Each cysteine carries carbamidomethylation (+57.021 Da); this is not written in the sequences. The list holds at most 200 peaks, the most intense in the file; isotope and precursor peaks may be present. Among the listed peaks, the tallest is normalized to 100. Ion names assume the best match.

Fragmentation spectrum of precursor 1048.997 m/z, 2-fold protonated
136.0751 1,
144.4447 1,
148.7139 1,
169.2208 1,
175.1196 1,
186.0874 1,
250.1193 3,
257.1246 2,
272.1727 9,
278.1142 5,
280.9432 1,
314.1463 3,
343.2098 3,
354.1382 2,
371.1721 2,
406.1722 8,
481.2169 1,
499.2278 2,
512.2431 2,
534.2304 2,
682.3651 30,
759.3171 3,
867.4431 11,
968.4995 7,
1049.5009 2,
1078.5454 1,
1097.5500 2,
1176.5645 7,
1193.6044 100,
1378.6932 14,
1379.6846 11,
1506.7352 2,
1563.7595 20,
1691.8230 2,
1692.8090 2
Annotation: y1 +R = 175.12; y2 +P = 272.17; y3 +A = 343.21; y6 +PNQ = 682.37; y8 +GQ = 867.44; y9 +T = 968.50; y11 +PQ = 1193.60; y13 +GQ = 1378.69; y14 +Q = 1506.74; y15 +G = 1563.76; y16 +Q = 1691.82; b2 +NY = 278.11; b3 +Q = 406.17; b4 +Q = 534.23; y10-H2O = 1078.55; a2 = 250.12; internal QG = 186.09; internal QQ = 257.12; internal QQG = 314.15; imm. Y = 136.08; y13 iso1 = 1379.68
Best hit: NYQQGQGQPQTGQPNQAPR
Conf.: 99%
Elemental formula: C86H133N31O31; Calculated mass: 2095.9784 Da; Share of listed intensity explained: 89%; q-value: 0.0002; Protein: Y-box factor homolog isoform X1 (LOC113495753, A0A7E5VQ94); Residues: 215-233; Precursor neutral mass: 2095.979 Da; Residues the ladder does not order: N1-Y2, G7-Q8, P9-Q10, G12-Q13, P14-Q16

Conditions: Organisms in this study: Spodoptera frugiperda and Trichoplusia ni. Recorded for this sample: strain: High Five; material: cells; extract: tryptic peptides, high pH reversed-phase prefractionated; method: MaxQuant Andromeda peak list, HCD FTMS. For digestion, trypsin was used. Fragment peaks have been charge-reduced to 1+ wherever their charge could be determined.